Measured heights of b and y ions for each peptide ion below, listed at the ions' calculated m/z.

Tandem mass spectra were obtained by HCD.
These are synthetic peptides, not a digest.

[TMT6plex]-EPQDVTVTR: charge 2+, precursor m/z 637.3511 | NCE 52
175.12:100 = y1
276.17:19 = y2
359.21:100 = b1
375.24:9 = y3
456.27:8 = b2
476.28:7 = y4
575.35:27 = y5
584.32:11 = b3
690.38:3 = y6
699.35:47 = b4
798.42:4 = b5
818.44:1 = y7
899.47:2 = b6
915.49:6 = y8

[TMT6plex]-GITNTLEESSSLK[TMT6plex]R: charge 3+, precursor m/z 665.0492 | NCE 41
175.12:76 = y1
266.69:2 = y2++
287.19:60 = b1
323.23:5 = y3++
366.75:6 = y4++
400.28:61 = b2
410.27:7 = y5++
453.78:47 = y6++
501.32:46 = b3
518.30:29 = y7++
532.38:7 = y2
582.82:6 = y8++
615.37:98 = b4
639.37:9 = y9++
689.89:9 = y10++
716.41:100 = b5
732.49:9 = y4
746.91:9 = y11++
797.44:20 = y12++
819.52:13 = y5
829.50:30 = b6
853.98:6 = y13++
906.56:29 = y6
958.54:29 = b7
1035.60:24 = y7
1087.58:13 = b8
1164.64:29 = y8
1174.62:5 = b9
1261.65:4 = b10
1277.73:17 = y9
1348.68:2 = b11
1378.77:8 = y10
1492.82:7 = y11
1593.86:4 = y12

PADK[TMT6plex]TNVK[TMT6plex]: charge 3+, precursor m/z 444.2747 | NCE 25
169.10:8 = b2
284.12:12 = b3
321.19:36 = b4++
371.72:34 = b5++
376.28:100 = y1
428.74:34 = b6++
475.34:44 = y2
478.27:15 = b7++
524.35:17 = y5++
581.86:68 = y6++
589.39:18 = y3
617.38:45 = y7++
690.43:19 = y4

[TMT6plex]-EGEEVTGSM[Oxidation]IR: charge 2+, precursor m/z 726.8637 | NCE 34
175.12:100 = y1
359.21:60 = b1
545.28:40 = b3
674.32:60 = b4
773.39:40 = b5
874.44:20 = b6

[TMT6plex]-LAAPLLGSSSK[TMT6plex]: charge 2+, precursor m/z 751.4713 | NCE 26
343.25:32 = b1
376.28:7 = y1
414.29:36 = b2
463.31:6 = y2
485.33:94 = b3
509.31:7 = y8++
550.34:5 = y3
582.38:2 = b4
637.37:7 = y4
694.39:32 = y5
807.48:14 = y6
808.55:20 = b6
865.57:5 = b7
920.56:3 = y7
952.60:4 = b8
1017.61:100 = y8
1039.63:3 = b9
1088.65:23 = y9
1126.67:4 = b10
1159.69:32 = y10

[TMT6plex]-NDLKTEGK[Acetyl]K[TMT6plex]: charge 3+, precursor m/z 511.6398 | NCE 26
273.69:3 = y2++
302.21:14 = y3++
344.21:1 = b1
350.71:27 = b4++
366.73:4 = y4++
376.28:44 = y1
401.24:9 = b5++
417.25:12 = y5++
465.76:18 = b6++
494.27:4 = b7++
546.38:13 = y2
579.32:5 = b8++
603.40:100 = y3
700.42:13 = b4
732.45:15 = y4
801.47:4 = b5
833.49:18 = y5
930.51:4 = b6
987.53:1 = b7